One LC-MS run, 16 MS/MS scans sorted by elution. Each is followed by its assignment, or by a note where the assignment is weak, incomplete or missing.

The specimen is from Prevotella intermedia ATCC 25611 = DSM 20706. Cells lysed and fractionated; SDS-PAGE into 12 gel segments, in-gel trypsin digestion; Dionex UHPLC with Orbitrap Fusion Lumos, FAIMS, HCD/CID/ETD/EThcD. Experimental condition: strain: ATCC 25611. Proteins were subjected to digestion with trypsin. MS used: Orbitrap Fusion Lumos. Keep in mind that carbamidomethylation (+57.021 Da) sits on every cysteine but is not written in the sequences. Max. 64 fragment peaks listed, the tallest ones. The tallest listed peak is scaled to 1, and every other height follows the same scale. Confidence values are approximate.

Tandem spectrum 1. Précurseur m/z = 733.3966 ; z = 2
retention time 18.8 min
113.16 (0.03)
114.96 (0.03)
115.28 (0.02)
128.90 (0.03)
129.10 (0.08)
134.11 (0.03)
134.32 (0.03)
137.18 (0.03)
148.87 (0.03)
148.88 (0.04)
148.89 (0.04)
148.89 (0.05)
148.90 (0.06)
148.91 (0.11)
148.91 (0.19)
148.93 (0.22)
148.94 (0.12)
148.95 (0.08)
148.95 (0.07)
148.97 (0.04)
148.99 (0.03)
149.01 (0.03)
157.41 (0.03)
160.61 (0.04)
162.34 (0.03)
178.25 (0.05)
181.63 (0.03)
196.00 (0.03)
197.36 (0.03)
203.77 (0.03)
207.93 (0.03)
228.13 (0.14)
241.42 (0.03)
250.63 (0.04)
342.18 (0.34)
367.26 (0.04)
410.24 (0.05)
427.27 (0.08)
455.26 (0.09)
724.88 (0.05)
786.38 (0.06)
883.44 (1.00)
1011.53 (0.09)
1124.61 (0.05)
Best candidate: LNNLKPAAGSTHSR
ID confidence: 0.90
Explained peaks: 786.38: y8 | 883.44: y9 | 1011.53: y10 | 1124.61: y11 | 228.13: b2 | 342.18: b3 | 455.26: b4 | 427.27: a4 | 724.88: p-NH3++

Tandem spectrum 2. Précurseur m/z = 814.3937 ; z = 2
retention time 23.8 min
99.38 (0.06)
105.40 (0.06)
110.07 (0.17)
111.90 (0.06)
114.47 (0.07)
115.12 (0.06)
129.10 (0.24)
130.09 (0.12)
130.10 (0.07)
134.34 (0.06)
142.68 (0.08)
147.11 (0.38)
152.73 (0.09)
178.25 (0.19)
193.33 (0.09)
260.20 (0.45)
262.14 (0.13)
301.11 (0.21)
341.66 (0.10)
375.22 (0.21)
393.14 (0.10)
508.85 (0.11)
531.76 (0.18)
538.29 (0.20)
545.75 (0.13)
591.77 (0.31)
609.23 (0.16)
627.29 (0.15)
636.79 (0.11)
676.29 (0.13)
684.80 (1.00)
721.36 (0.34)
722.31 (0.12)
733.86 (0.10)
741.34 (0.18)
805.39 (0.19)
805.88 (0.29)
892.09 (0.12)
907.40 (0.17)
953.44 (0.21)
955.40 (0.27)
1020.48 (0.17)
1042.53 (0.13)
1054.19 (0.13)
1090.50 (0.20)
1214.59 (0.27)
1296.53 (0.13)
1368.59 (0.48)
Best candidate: ADNLGDRPNHYDLK
ID confidence: 0.99
Explained peaks: 147.11: y1 | 260.20: y2 | 375.22: y3 | 538.29: y4 | 1042.53: y8 | 1214.59: y10 | 721.36: y12++ | 301.11: b3 | 953.44: b9 | 1090.50: b10 | 545.75: b10++ | 627.29: b11++ | 1368.59: b12 | 684.80: b12++ | 741.34: b13++ | 129.10: y1-H2O | 130.09: y1-NH3 | 676.29: b12-NH3++ | 805.39: p-H2O++ | 805.88: p-NH3++ | 110.07: imm(H)

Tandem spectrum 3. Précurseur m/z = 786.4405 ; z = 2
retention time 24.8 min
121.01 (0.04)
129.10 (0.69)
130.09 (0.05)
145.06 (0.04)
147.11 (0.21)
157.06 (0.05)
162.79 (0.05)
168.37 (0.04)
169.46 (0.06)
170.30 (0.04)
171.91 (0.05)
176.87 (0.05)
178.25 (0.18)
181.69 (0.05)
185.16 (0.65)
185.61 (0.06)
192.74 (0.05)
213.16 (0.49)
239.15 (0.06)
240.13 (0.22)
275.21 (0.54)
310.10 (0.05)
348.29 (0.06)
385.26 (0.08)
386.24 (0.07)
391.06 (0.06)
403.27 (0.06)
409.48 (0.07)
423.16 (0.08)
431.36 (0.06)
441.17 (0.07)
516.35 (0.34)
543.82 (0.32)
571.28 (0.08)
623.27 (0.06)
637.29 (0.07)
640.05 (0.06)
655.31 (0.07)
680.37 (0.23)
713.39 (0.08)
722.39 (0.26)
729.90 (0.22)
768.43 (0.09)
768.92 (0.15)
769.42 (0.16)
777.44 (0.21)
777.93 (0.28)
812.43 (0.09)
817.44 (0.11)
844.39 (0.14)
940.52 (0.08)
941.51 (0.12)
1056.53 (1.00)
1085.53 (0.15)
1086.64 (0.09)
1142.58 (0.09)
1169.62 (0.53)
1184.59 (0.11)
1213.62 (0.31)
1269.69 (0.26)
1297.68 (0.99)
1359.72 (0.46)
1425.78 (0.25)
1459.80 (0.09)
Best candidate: IVASDLRGEDLQKK
ID confidence: 0.99
Explained peaks: 147.11: y1 | 275.21: y2 | 403.27: y3 | 516.35: y4 | 817.44: y7 | 1086.64: y9 | 543.82: y9++ | 1359.72: y12 | 680.37: y12++ | 729.90: y13++ | 213.16: b2 | 941.51: b9 | 1056.53: b10 | 1169.62: b11 | 1297.68: b12 | 1425.78: b13 | 713.39: b13++ | 129.10: y1-H2O | 130.09: y1-NH3 | 385.26: y3-H2O | 386.24: y3-NH3 | 185.16: a2 | 1269.69: a12 | 777.44: p-H2O++ | 777.93: p-NH3++

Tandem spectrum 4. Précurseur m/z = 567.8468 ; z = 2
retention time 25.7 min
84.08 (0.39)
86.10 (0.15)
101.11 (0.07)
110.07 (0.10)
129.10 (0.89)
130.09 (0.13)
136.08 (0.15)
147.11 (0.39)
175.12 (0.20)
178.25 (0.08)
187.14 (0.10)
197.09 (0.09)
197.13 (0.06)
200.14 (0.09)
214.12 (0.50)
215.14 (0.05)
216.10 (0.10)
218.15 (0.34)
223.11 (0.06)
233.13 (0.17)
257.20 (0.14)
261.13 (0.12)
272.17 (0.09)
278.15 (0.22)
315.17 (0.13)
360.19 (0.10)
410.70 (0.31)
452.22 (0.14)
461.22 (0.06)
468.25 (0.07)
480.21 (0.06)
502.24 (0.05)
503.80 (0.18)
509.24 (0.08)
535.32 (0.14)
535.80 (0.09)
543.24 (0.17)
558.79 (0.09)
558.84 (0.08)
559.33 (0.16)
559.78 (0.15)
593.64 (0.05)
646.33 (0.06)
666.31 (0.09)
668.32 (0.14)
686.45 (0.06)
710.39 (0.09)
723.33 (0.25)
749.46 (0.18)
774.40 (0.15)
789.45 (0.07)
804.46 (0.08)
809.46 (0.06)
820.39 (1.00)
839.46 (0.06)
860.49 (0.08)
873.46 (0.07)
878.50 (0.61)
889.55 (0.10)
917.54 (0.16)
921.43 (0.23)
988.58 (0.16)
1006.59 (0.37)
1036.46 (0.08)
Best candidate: KKETIFGIAK
ID confidence: 0.99
Explained peaks: 147.11: y1 | 218.15: y2 | 535.32: y5 | 749.46: y7 | 878.50: y8 | 1006.59: y9 | 503.80: y9++ | 257.20: b2 | 804.46: b7 | 917.54: b8 | 988.58: b9 | 129.10: y1-H2O | 130.09: y1-NH3 | 200.14: y2-H2O | 860.49: y8-H2O | 101.11: a1 | 889.55: a8 | 558.84: p-H2O++ | 559.33: p-NH3++ | 84.08: imm(K-NH3) | 86.10: imm(L/I)
Probable second peptide in the scan: VNTPGSVSDMK (2+, m/z 567.78): 214.12: b2 | 278.15: y2 | 315.17: b3 | 480.21: y4 | 666.31: y6 | 723.33: y7 | 820.39: y8 | 921.43: y9

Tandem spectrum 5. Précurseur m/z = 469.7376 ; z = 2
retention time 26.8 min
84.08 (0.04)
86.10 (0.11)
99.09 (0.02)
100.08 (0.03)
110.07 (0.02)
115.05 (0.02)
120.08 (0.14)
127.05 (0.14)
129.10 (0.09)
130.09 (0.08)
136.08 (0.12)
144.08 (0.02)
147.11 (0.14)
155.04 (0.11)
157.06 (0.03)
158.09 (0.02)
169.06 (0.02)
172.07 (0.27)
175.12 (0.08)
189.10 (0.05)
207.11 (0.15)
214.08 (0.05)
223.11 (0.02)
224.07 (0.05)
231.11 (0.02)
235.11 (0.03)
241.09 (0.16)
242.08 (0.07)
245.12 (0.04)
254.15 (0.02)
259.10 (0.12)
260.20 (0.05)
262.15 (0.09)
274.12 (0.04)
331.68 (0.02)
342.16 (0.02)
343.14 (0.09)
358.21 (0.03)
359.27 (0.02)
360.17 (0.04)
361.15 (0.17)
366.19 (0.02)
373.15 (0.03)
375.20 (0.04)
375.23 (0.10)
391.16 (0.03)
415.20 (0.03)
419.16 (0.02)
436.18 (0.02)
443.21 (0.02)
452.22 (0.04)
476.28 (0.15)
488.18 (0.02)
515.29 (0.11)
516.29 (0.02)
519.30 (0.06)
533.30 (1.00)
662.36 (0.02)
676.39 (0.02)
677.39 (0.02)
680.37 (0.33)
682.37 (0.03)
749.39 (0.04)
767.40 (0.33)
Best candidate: GNSFGTLSR
ID confidence: 0.99
Explained peaks: 175.12: y1 | 262.15: y2 | 375.23: y3 | 476.28: y4 | 533.30: y5 | 680.37: y6 | 767.40: y7 | 172.07: b2 | 259.10: b3 | 158.09: y1-NH3 | 245.12: y2-NH3 | 358.21: y3-NH3 | 515.29: y5-H2O | 662.36: y6-H2O | 331.68: y6-H2O++ | 749.39: y7-H2O | 375.20: y7-H2O++ | 155.04: b2-NH3 | 241.09: b3-H2O | 242.08: b3-NH3 | 144.08: a2 | 231.11: a3 | 207.11: internal-SF-CO | 235.11: internal-SF | 86.10: imm(L/I) | 120.08: imm(F)

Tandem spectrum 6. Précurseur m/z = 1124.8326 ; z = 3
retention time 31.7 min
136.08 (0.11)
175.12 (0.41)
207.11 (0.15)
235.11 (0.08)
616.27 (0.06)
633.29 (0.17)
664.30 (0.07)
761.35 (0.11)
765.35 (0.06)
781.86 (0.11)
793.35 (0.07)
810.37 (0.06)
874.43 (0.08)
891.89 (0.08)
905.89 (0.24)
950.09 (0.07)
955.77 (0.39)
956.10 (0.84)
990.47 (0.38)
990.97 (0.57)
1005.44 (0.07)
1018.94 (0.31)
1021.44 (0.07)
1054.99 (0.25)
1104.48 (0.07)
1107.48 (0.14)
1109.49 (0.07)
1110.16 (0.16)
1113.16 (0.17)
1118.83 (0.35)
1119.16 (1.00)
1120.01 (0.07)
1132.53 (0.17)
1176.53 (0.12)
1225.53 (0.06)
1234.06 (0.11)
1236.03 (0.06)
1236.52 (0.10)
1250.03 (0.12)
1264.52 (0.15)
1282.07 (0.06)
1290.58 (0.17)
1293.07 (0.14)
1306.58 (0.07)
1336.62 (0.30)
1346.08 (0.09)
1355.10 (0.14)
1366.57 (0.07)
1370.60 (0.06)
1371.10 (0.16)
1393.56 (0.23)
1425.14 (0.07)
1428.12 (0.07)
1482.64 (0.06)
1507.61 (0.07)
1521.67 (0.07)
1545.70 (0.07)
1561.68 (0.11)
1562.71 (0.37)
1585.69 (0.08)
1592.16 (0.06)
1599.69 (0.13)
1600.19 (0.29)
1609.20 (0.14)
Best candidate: AYGTDRENNNEEGGFRPEGFGSNLQGGGSAER
ID confidence: 0.90
Explained peaks: 175.12: y1 | 633.29: y7 | 761.35: y8 | 874.43: y9 | 1132.53: y12 | 1336.62: y14 | 1562.71: y16 | 781.86: y16++ | 990.47: y20++ | 1054.99: y21++ | 1176.53: y23++ | 1290.58: y25++ | 1355.10: y26++ | 235.11: b2 | 664.30: b6 | 793.35: b7 | 1021.44: b9 | 1264.52: b11 | 1393.56: b12 | 1507.61: b14 | 905.89: b16++ | 1018.94: b18++ | 1250.03: b23++ | 1306.58: b24++ | 1370.60: b25++ | 1599.69: b31++ | 616.27: y7-NH3 | 1545.70: y16-NH3 | 1282.07: y25-NH3++ | 1346.08: y26-H2O++ | 207.11: a2 | 765.35: a7 | 1236.52: a11 | 1118.83: p-H2O+++ | 1119.16: p-NH3+++ | 136.08: imm(Y) | 990.97: y20++ M+1 | 1371.10: b25++ M+1 | 1600.19: b31++ M+1

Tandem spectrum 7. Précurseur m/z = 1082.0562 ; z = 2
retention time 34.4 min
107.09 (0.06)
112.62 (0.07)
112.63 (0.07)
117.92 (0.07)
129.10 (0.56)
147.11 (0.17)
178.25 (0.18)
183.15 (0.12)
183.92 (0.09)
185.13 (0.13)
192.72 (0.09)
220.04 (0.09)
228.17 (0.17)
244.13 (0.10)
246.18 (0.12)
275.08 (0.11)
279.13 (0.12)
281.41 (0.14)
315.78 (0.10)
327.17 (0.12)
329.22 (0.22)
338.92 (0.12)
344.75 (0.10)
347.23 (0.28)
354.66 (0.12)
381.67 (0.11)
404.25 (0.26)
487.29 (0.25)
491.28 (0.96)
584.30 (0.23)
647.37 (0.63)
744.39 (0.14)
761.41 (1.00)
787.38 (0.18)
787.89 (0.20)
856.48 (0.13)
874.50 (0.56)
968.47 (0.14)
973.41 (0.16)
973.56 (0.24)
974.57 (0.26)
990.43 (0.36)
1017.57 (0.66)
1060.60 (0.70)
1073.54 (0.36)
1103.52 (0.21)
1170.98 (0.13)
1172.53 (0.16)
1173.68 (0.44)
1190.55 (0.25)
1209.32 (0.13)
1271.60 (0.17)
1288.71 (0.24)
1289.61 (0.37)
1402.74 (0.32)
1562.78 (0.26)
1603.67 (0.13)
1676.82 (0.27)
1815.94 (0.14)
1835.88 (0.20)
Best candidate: KVTSANCNDLSVINGVSGTVK
ID confidence: 0.99
Explained peaks: 147.11: y1 | 246.18: y2 | 347.23: y3 | 404.25: y4 | 491.28: y5 | 647.37: y7 | 761.41: y8 | 874.50: y9 | 973.56: y10 | 1060.60: y11 | 1173.68: y12 | 1288.71: y13 | 1402.74: y14 | 1562.78: y15 | 1676.82: y16 | 968.47: y19++ | 228.17: b2 | 329.22: b3 | 487.29: b5 | 990.43: b9 | 1103.52: b10 | 1190.55: b11 | 1289.61: b12 | 787.38: b15++ | 129.10: y1-H2O | 744.39: y8-NH3 | 856.48: y9-H2O | 584.30: b6-NH3 | 973.41: b9-NH3 | 1172.53: b11-H2O | 1271.60: b12-H2O | 1073.54: p-NH3++ | 244.13: internal-GVS | 275.08: internal-NC | 787.89: b15++ M+1 | 974.57: y10 M+1

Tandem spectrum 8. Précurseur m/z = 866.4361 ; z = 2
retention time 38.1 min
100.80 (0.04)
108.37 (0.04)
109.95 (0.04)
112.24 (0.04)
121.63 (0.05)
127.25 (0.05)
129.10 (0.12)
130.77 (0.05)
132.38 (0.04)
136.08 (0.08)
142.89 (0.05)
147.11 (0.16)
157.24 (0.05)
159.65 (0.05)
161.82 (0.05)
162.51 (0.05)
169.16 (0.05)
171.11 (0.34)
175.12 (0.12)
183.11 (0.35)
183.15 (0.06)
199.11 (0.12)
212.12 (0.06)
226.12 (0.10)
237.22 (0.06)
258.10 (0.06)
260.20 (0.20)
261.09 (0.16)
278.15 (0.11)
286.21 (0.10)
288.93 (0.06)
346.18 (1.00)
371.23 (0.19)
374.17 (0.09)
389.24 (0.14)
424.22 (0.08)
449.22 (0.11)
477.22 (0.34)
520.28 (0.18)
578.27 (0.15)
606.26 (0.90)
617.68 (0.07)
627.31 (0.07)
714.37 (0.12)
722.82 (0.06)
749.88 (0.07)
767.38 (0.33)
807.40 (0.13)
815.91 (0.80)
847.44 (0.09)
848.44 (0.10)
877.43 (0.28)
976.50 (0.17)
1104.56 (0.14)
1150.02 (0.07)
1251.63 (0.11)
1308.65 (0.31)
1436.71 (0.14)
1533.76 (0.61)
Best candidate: TPPQGFQVYTLGMHR
ID confidence: 0.99
Explained peaks: 175.12: y1 | 714.37: y6 | 877.43: y7 | 976.50: y8 | 1104.56: y9 | 1251.63: y10 | 1308.65: y11 | 1436.71: y12 | 1533.76: y13 | 767.38: y13++ | 815.91: y14++ | 199.11: b2 | 424.22: b4 | 807.40: y14-NH3++ | 278.15: b3-H2O | 171.11: a2 | 226.12: internal-PQ | 136.08: imm(Y)

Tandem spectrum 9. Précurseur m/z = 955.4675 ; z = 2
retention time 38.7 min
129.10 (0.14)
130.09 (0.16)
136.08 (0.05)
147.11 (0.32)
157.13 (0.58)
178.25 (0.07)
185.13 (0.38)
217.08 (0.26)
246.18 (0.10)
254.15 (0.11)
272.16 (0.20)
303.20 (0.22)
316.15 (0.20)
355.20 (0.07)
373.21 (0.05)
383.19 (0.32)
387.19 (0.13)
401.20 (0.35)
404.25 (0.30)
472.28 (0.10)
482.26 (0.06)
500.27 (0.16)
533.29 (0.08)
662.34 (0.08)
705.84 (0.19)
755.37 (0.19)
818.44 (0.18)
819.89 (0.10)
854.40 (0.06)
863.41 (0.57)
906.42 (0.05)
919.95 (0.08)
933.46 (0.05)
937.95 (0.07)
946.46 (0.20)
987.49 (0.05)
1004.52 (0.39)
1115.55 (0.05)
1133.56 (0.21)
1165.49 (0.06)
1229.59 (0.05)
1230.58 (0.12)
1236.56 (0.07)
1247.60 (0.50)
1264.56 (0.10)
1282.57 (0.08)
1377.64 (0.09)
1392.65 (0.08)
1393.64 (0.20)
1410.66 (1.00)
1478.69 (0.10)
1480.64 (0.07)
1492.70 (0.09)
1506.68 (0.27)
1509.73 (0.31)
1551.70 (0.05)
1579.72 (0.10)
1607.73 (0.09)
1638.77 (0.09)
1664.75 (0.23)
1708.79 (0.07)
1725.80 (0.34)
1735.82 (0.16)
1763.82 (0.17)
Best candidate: AISEVYNEWREETGVK
ID confidence: 0.99
Explained peaks: 147.11: y1 | 246.18: y2 | 303.20: y3 | 404.25: y4 | 533.29: y5 | 662.34: y6 | 818.44: y7 | 1004.52: y8 | 1133.56: y9 | 1247.60: y10 | 1410.66: y11 | 705.84: y11++ | 1509.73: y12 | 755.37: y12++ | 1638.77: y13 | 819.89: y13++ | 1725.80: y14 | 863.41: y14++ | 919.95: y15++ | 185.13: b2 | 272.16: b3 | 401.20: b4 | 500.27: b5 | 906.42: b8 | 1377.64: b11 | 1506.68: b12 | 1607.73: b13 | 1664.75: b14 | 1763.82: b15 | 129.10: y1-H2O | 130.09: y1-NH3 | 987.49: y8-NH3 | 1115.55: y9-H2O | 1229.59: y10-H2O | 1392.65: y11-H2O | 1393.64: y11-NH3 | 1492.70: y12-NH3 | 1708.79: y14-NH3 | 854.40: y14-H2O++ | 254.15: b3-H2O | 383.19: b4-H2O | 482.26: b5-H2O | 157.13: a2 | 373.21: a4 | 472.28: a5 | 1478.69: a12 | 1735.82: a15 | 946.46: p-H2O++ | 217.08: internal-SE | 316.15: internal-SEV | 387.19: internal-ETGV | 136.08: imm(Y)

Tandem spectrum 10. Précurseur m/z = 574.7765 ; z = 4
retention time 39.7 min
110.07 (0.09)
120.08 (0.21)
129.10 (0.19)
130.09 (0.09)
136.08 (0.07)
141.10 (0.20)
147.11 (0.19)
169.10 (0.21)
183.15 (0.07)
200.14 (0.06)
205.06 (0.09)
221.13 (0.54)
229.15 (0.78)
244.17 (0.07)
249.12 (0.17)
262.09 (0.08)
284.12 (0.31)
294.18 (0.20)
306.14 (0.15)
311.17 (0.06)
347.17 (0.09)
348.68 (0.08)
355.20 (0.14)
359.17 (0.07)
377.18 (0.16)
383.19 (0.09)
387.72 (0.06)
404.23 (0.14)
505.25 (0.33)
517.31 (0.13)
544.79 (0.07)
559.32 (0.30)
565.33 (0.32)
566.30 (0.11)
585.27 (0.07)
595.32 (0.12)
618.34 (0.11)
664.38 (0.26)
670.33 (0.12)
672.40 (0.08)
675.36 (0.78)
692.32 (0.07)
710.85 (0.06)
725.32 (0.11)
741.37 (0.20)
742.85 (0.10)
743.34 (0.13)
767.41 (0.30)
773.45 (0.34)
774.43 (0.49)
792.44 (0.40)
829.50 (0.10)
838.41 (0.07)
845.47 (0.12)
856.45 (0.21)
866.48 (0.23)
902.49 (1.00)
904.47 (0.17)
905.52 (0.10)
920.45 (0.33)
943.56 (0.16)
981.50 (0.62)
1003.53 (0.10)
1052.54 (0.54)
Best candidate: LAHYANAATDIEFHM(ox)PFGFK
ID confidence: 0.90
Explained peaks: 147.11: y1 | 294.18: y2 | 595.32: y5 | 692.32: y11++ | 742.85: y12++ | 670.33: b6 | 741.37: b7 | 129.10: y1-H2O | 130.09: y1-NH3 | 710.85: y12-CH4SO++ | 110.07: imm(H) | 120.08: imm(F) | 136.08: imm(Y) | 743.34: y12++ M+1
Probable second peptide in the scan: ENIQFITQR (2+, m/z 574.81): 404.23: y3 | 517.31: y4 | 664.38: y5 | 792.44: y6 | 905.52: y7

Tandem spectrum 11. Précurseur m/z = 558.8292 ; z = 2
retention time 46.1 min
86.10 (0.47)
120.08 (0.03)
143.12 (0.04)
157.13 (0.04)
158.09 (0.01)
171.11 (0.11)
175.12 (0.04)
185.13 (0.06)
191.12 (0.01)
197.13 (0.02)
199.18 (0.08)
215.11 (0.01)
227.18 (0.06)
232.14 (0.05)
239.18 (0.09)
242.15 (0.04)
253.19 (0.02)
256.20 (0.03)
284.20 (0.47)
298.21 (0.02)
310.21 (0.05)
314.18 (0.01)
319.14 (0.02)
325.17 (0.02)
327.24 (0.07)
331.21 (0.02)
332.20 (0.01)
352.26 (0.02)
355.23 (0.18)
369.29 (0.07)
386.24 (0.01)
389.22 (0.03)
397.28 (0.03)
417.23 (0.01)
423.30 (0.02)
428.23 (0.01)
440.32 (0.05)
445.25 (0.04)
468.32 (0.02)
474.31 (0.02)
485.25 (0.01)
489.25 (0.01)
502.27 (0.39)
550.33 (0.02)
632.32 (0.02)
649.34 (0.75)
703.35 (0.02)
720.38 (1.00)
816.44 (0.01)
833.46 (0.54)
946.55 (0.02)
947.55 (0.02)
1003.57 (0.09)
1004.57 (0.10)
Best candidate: LGILAFGNVGR
ID confidence: 0.99
Explained peaks: 175.12: y1 | 232.14: y2 | 331.21: y3 | 445.25: y4 | 502.27: y5 | 649.34: y6 | 325.17: y6++ | 720.38: y7 | 833.46: y8 | 417.23: y8++ | 946.55: y9 | 1003.57: y10 | 171.11: b2 | 284.20: b3 | 397.28: b4 | 468.32: b5 | 158.09: y1-NH3 | 215.11: y2-NH3 | 314.18: y3-NH3 | 428.23: y4-NH3 | 485.25: y5-NH3 | 632.32: y6-NH3 | 703.35: y7-NH3 | 816.44: y8-NH3 | 143.12: a2 | 256.20: a3 | 369.29: a4 | 440.32: a5 | 157.13: internal-LA-CO | 185.13: internal-LA | 199.18: internal-IL-CO | 227.18: internal-IL | 298.21: internal-ILA | 319.14: internal-FGN | 332.20: internal-LAF | 355.23: internal-GILA | 389.22: internal-LAFG | 86.10: imm(L/I) | 120.08: imm(F) | 947.55: y9 M+1 | 1004.57: y10 M+1

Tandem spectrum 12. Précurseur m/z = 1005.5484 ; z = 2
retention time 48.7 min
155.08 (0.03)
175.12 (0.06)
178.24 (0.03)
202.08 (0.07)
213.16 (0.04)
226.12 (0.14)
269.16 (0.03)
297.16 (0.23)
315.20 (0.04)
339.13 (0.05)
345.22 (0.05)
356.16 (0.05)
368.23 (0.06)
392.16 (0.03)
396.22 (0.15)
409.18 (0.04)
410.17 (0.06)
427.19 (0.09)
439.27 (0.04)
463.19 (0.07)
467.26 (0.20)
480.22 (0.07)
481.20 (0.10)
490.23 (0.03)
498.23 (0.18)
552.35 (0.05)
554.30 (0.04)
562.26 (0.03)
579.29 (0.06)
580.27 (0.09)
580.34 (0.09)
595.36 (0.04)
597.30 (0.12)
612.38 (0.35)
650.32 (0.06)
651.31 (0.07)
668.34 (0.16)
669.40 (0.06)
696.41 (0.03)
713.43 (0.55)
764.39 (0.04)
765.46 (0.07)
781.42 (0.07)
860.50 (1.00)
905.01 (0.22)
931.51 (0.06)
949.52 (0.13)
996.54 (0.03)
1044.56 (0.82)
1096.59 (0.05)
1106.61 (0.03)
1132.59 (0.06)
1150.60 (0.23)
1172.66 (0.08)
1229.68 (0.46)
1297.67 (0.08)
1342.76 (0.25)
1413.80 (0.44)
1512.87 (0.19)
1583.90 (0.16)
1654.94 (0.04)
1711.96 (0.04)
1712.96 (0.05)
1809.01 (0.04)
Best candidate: (ac)-M(ox)KRAIVIGASSGIGHEVAR
ID confidence: 0.90
Explained peaks: 175.12: y1 | 345.22: y3 | 668.34: y6 | 781.42: y7 | 1172.66: b11 | 1229.68: b12 | 1342.76: b13 | 650.32: y6-H2O | 651.31: y6-NH3 | 764.39: y7-NH3 | 996.54: p-H2O++

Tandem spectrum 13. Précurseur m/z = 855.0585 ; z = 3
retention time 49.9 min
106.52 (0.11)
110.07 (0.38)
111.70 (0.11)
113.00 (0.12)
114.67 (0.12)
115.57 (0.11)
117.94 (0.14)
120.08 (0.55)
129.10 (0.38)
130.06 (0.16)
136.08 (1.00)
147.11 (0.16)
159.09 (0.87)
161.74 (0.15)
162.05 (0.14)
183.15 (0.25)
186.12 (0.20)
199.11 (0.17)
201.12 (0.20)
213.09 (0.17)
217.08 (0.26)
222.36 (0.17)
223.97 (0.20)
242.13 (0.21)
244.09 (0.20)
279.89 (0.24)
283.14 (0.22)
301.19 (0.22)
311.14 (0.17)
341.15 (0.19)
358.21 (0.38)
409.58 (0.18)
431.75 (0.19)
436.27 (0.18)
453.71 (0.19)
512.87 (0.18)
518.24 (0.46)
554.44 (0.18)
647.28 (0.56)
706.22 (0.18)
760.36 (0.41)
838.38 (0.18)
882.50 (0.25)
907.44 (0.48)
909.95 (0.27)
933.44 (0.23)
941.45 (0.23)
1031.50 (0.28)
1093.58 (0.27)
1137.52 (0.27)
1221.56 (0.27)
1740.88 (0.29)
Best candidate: WTESVQHMIADGATEFIECGPGK
ID confidence: 0.90
Explained peaks: 147.11: y1 | 301.19: y3 | 358.21: y4 | 518.24: y5 | 647.28: y6 | 760.36: y7 | 907.44: y8 | 1137.52: y10 | 129.10: y1-H2O | 186.12: y2-H2O | 244.09: internal-ADG | 110.07: imm(H) | 120.08: imm(F) | 159.09: imm(W)

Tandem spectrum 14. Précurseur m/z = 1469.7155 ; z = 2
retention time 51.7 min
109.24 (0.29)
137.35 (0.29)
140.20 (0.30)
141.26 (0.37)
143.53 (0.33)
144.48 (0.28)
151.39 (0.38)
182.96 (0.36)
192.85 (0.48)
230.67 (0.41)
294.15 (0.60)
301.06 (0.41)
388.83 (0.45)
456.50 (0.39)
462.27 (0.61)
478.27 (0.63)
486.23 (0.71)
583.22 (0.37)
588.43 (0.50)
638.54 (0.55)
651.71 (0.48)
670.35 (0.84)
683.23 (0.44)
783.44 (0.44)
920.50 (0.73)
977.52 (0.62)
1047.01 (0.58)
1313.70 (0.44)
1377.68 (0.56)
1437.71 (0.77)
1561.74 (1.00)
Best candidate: DLAWIALHGPMGSPDPMQTNQSIAIM(ox)K
ID confidence: 0.80
Competing matches: DLAWIALHGPMGSPDPM(ox)QTNQSIAIMK [0.10]
Explained peaks for the leading candidate: 294.15: y2 | 478.27: y4 | 1377.68: y12 | 486.23: b4 | 670.35: b6 | 783.44: b7 | 920.50: b8 | 977.52: b9 | 1561.74: b15 | 1437.71: p-CH4SO++

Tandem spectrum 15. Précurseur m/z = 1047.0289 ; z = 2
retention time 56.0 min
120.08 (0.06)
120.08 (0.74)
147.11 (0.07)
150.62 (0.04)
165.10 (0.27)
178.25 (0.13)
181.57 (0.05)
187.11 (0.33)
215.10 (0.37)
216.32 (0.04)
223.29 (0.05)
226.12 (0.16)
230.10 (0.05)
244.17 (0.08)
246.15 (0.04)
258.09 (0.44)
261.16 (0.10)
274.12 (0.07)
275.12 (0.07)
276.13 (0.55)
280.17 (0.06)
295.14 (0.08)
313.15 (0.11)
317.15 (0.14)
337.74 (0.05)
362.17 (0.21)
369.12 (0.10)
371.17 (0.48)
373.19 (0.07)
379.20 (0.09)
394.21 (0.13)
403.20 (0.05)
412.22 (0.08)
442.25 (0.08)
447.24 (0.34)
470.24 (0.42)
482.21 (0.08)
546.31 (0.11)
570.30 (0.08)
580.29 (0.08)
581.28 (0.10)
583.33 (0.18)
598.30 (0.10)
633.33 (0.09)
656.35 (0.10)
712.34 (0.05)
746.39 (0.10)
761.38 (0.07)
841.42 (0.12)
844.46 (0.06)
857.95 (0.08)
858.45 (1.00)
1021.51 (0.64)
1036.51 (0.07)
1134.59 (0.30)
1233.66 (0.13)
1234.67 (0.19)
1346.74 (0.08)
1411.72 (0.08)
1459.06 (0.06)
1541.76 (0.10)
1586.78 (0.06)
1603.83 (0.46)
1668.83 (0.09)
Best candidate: DVFQPCLVIYPQSVWNK
ID confidence: 0.99
Explained peaks: 147.11: y1 | 261.16: y2 | 447.24: y3 | 546.31: y4 | 633.33: y5 | 858.45: y7 | 1021.51: y8 | 1134.59: y9 | 1233.66: y10 | 1346.74: y11 | 1603.83: y13 | 215.10: b2 | 362.17: b3 | 841.42: y7-NH3 | 187.11: a2 | 226.12: internal-QP | 230.10: internal-PC-CO | 258.09: internal-PC | 274.12: internal-CL | 276.13: internal-FQ | 295.14: internal-PQS-H2O | 313.15: internal-PQS | 371.17: internal-PCL | 373.19: internal-FQP | 412.22: internal-PQSV | 470.24: internal-PCLV | 583.33: internal-PCLVI | 598.30: internal-PQSVW | 712.34: internal-PQSVWN | 746.39: internal-PCLVIY | 120.08: imm(F) | 1234.67: y10 M+1

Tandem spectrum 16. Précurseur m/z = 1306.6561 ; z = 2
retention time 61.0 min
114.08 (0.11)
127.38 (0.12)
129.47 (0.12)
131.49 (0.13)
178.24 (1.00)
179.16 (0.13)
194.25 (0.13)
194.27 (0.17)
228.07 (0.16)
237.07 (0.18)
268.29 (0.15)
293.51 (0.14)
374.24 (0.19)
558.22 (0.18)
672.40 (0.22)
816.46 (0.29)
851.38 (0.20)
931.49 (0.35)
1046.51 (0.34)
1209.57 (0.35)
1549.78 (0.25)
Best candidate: DQTETYLIVLNIYDDGSANINLK
ID confidence: 0.90
Explained peaks: 374.24: y3 | 672.40: y6 | 816.46: y8 | 931.49: y9 | 1046.51: y10 | 1209.57: y11 | 1549.78: y14 | 851.38: b7